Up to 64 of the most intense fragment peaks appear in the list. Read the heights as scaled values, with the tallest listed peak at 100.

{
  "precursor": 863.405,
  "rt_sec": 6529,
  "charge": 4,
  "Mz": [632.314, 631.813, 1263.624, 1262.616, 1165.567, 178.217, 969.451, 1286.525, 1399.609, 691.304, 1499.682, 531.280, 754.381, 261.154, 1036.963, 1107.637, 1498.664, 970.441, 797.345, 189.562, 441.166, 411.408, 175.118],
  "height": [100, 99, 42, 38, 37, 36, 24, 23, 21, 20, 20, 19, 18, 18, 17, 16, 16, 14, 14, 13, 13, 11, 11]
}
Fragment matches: {"441.166": "b4", "631.813": "y10²⁺", "632.314": "y10²⁺ isotope", "691.304": "b13-H2O²⁺", "797.345": "b7", "969.451": "y7", "1036.963": "b19-NH3²⁺", "1165.567": "y9", "1262.616": "y10", "1263.624": "y10 isotope", "1286.525": "b12", "1399.609": "b13", "1498.664": "b14"}
Match: SSEHINEGETAMLVC(+57.02)KSESVPPVTDWAWYK
Posterior probability: 0.90
PTMs: carbamidomethylation on C15 | Formula: C152H228N38O50S2 | Calculated mass: 3449.5908 Da | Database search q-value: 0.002 | Protein match: Basigin (BSG, P35613) | Protein's organism: Homo sapiens | Measured neutral mass: 3449.591 Da | Residues whose order the peaks leave open: S1-H4, I5-E7, G8-M12, C15-V20, P22-V23, T24-K30

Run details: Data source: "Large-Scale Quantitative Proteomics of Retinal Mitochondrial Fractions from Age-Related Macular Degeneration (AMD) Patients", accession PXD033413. Organism(s): Homo sapiens. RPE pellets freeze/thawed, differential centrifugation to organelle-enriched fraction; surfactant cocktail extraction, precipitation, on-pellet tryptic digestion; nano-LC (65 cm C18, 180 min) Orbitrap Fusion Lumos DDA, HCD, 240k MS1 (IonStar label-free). Proteins were digested with trypsin. The instrument used was Orbitrap Fusion Lumos.